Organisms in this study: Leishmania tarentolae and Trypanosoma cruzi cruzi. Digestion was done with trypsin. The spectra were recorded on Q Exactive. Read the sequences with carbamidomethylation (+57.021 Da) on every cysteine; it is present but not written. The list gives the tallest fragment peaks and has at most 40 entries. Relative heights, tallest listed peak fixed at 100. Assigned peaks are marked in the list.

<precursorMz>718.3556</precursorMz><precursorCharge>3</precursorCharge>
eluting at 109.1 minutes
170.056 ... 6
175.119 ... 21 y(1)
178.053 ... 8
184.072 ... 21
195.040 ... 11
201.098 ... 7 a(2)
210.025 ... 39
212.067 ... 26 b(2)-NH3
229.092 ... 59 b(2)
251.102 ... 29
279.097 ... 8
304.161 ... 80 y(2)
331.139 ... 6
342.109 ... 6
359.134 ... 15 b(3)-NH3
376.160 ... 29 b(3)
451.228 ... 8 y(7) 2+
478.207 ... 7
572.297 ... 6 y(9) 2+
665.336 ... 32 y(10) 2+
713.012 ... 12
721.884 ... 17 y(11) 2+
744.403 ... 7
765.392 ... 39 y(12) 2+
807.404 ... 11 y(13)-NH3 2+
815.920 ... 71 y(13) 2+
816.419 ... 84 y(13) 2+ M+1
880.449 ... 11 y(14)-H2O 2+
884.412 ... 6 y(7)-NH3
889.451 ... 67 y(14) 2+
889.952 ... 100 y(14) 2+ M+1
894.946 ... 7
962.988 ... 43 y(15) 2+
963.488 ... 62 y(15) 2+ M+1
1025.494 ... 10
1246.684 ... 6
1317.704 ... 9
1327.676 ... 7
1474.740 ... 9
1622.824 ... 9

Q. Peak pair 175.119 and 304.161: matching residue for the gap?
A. Peak-to-peak difference 129.042; matches glutamate (E), residue mass 129.043.

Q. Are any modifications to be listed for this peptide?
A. No.

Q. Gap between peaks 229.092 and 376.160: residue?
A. The step is 147.068; phenylalanine (F) has residue mass 147.068 and matches it.

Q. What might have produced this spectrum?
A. NNFFTSLWNKPQTRDER (0.99)

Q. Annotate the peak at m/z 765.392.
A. Assignment for m/z 765.392: y(12) 2+, i.e. the last 12 residues (SLWNKPQTRDER), charge 2+.

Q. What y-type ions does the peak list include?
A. y1, y2, y7, y9, y10, y11, y12, y13, y14 and y15.